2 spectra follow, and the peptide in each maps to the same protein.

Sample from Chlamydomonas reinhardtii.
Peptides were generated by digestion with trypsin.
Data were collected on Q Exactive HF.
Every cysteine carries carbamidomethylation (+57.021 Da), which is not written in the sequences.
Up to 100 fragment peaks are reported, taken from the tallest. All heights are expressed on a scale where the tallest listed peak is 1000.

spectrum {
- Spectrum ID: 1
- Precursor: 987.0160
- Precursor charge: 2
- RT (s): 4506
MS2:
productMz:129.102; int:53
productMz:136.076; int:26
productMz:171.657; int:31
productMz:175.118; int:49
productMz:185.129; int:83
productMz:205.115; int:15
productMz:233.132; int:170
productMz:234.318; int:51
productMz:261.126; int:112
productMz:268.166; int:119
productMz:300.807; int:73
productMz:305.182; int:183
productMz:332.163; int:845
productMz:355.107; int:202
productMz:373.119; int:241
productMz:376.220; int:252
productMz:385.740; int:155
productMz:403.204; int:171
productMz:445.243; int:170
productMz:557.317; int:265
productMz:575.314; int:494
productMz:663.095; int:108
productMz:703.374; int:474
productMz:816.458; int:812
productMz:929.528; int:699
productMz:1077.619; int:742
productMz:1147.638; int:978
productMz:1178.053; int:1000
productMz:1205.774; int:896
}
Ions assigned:
129.102	y1-18
136.076	immonium Y
185.129	b2
233.132	internal M(ox)I-28
261.126	internal M(ox)I
268.166	b3-64
305.182	y3
332.163	b3
376.220	y4
403.204	internal AM(ox)IA
445.243	b4
575.314	y6
703.374	y7
816.458	y8
929.528	y9
1147.638	y11
Ranking:
1. LAM(ox)IAYM(ox)AFILQAQATGK, probability 99%

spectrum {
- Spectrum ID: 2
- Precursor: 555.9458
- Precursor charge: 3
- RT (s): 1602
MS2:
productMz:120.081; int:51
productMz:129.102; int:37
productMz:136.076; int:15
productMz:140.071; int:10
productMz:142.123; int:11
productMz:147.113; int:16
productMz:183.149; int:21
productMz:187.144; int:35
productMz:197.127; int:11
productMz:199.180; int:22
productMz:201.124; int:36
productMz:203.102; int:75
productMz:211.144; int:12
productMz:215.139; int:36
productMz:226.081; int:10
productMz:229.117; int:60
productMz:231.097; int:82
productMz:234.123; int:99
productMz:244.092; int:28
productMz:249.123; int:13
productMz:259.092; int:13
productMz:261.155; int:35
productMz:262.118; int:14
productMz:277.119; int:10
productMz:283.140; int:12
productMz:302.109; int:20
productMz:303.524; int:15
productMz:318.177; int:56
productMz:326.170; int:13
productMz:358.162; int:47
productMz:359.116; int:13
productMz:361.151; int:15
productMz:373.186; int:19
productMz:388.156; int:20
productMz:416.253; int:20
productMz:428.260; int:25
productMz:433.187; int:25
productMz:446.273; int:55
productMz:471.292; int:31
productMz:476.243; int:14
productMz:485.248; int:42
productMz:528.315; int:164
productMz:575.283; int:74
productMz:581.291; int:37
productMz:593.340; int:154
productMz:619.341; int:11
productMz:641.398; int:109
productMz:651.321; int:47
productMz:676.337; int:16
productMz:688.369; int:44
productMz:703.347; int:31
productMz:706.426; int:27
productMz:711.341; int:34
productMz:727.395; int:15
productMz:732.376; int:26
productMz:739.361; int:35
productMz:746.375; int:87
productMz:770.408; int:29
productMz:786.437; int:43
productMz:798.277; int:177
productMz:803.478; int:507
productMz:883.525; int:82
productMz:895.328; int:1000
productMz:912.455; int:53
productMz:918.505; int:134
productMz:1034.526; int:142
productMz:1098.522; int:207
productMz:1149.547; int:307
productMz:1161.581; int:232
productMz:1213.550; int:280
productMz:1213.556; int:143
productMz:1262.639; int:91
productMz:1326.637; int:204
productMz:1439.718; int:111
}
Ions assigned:
120.081	immonium F
129.102	y1-18
147.113	y1
234.123	a2
261.155	y2
262.118	b2
302.109	b3-17
318.177	y3
326.170	internal DPI
359.116	internal NED
388.156	b4-18
428.260	y4-18
446.273	y4
581.291	y10(2+)
593.340	y5
703.347	b13(2+)
706.426	y6
803.478	y7
918.505	y8
1161.581	y10
Ranking:
1. NFGSVNEDPIFKGNK, probability 99%
Probably mixed in: VEEILGPINK [z=2] - b2 229.117, b3 358.162, y4 471.292, y5 528.315, y6 641.398, y8 883.525

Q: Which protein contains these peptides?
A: Chlorophyll a-b binding protein, chloroplastic (LhcI-3, Q75VY8).

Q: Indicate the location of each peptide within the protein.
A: NFGSVNEDPIFKGNK (142-156), LAMIAYMAFILQAQATGK (192-209).

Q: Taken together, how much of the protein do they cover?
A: The peptides cover 33 of the 257 residues, i.e. 13%.